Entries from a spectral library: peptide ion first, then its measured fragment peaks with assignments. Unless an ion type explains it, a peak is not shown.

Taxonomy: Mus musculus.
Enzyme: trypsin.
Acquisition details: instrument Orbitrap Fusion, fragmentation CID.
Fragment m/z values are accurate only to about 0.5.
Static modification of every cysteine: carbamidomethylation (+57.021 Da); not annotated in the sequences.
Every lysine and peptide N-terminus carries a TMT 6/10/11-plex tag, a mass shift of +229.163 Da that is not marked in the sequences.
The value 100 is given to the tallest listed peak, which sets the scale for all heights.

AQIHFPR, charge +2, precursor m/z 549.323
826.5/94 b5
798.7/15 y6 isotope
797.5/38 y6
679.5/100 b4
669.5/18 y5
556.4/29 y4
542.5/21 b3
540.6/98 prec-H2O^2+
514.5/20 a3
462.5/13 b6^2+
429.3/48 b2
419.3/16 y3
413.9/21 b5^2+
402.4/18 y3-NH3
340.4/39 b4^2+
301.4/11 b1
272.3/23 y2
255.3/27 y2-NH3
175.2/9 y1
Reliability: 99%